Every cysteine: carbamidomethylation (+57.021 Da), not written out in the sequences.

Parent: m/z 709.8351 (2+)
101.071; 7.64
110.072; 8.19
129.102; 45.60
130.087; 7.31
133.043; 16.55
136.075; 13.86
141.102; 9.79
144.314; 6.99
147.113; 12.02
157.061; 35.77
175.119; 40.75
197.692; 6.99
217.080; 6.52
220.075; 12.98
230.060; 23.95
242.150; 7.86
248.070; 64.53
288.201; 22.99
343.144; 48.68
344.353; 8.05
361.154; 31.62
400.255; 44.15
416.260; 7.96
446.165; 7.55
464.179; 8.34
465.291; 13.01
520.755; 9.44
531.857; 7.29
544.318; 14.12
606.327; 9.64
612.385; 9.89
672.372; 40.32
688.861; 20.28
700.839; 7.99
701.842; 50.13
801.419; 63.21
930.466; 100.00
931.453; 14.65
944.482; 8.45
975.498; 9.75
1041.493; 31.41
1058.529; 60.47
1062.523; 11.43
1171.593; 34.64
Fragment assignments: y1 +R at 175.119 | y2 +L at 288.201 | y3 +Q at 416.260 | y4 +Q at 544.318 | y5 +Q at 672.372 | y6 +E at 801.419 | y7 +E at 930.466 | y8 +Q at 1058.529 | y9 +L at 1171.593 | b2 +CS at 248.070 | b3 +L at 361.154 | y8-NH3 at 1041.493 | y8-H2O^2 at 520.755 | b2-H2O at 230.060 | b3-H2O at 343.144 | a1 at 133.043 | a2 at 220.075 | precursor-H2O^2 at 700.839 | internal LQ at 242.150 | imm(Q) at 101.071
Possible identities:
1. CSLQEEQQQLR (prob. 99%)
Mass error: -4.5 ppm | Share of listed intensity explained: 63% | Bonds covered: 9 of 10 | From protein: RUN and FYVE domain-containing protein 1 (RUFY1, Q96T51) | Taxon: Homo sapiens

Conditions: Origin (species): Homo sapiens. Recorded for this sample: run type: fraction series; strain: Hep3B; material: cells; health: hepatocellular carcinoma; method: Q Exactive, data-dependent LC-MS/MS; fraction: fraction 17. Ion dissociation was performed by HCD.